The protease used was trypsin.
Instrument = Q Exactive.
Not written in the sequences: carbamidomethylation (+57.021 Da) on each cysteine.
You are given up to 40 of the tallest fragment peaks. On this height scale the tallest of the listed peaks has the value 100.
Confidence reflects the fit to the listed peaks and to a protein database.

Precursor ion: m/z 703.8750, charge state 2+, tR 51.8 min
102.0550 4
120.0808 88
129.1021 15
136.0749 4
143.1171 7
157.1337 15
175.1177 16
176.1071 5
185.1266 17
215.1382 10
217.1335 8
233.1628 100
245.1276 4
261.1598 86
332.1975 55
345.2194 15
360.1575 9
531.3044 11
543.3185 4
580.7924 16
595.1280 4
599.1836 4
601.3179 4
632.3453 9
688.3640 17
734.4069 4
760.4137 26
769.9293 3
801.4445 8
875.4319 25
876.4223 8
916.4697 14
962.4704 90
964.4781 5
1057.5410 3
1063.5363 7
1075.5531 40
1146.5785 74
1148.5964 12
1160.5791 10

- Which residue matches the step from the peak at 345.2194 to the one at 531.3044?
  Taking the difference yields 186.0850, in agreement with tryptophan (W), residue mass 186.0793.

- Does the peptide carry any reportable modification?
  No, none.

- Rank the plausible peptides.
  FLALSDQTWGLR (prob. 0.99)

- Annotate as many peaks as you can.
  y1 +R: 175.1177
y3 +GL: 345.2194
y4 +W: 531.3044
y5 +T: 632.3453
y6 +Q: 760.4137
y7 +D: 875.4319
y8 +S: 962.4704
y9 +L: 1075.5531
y10 +A: 1146.5785
b2 +FL: 261.1598
b3 +A: 332.1975
y9-H2O: 1057.5410
a2: 233.1628
internal LA-CO: 157.1337
internal LA: 185.1266
immonium F: 120.0808

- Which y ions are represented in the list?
  y1, y3, y4, y5, y6, y7, y8, y9 and y10.

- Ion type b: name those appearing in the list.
  b2 and b3.